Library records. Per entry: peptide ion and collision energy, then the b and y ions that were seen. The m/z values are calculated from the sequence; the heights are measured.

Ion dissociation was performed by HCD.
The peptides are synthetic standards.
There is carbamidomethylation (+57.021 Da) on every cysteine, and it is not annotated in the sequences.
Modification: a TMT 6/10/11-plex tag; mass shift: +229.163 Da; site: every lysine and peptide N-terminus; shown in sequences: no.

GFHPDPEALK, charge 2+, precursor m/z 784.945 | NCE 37
* (287.192 0.18) <b1>
* (376.276 0.55) <y1>
* (392.203 0.02) <b5++>
* (393.750 0.02) <y5++>
* (434.260 0.46) <b2>
* (489.360 0.13) <y2>
* (560.397 0.16) <y3>
* (568.319 0.02) <y8++>
* (571.319 0.59) <b3>
* (668.372 0.02) <b4>
* (689.440 0.04) <y4>
* (783.399 0.56) <b5>
* (786.492 1.00) <y5>
* (901.519 0.06) <y6>
* (998.572 0.35) <y7>
* (1080.531 0.03) <b8>
* (1135.631 0.03) <y8>
* (1193.615 0.05) <b9>

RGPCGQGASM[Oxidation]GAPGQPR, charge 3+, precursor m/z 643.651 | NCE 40
* (175.119 0.26) <y1>
* (193.639 0.03) <b1++>
* (222.150 0.05) <b2++>
* (270.676 0.06) <b3++>
* (272.172 0.24) <y2>
* (277.656 0.21) <y5++>
* (350.692 0.09) <b4++>
* (379.202 0.17) <b5++>
* (386.271 0.08) <b1>
* (400.230 0.04) <y3>
* (443.232 0.24) <b6++>
* (457.252 0.14) <y4>
* (471.742 0.40) <b7++>
* (507.261 0.29) <b8++>
* (540.346 0.06) <b3>
* (550.777 0.33) <b9++>
* (554.305 1.00) <y5>
* (624.295 0.05) <b10++>
* (625.342 0.17) <y6>
* (652.805 0.09) <b11++>
* (682.363 0.71) <y7>
* (688.324 0.07) <b12++>
* (757.398 0.05) <b5>
* (829.398 0.06) <y8>
* (885.456 0.06) <b6>
* (942.478 0.10) <b7>
* (1100.547 0.07) <b9>

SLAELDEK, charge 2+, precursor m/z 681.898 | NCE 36
* (317.202 0.45) <b1>
* (376.276 0.37) <y1>
* (430.286 0.38) <b2>
* (501.323 0.43) <b3>
* (505.318 1.00) <y2>
* (620.345 0.35) <y3>
* (630.366 0.72) <b4>
* (733.429 0.36) <y4>
* (743.450 0.26) <b5>
* (858.477 0.88) <b6>
* (862.472 0.25) <y5>
* (933.509 0.41) <y6>
* (987.520 0.27) <b7>
* (1046.593 0.33) <y7>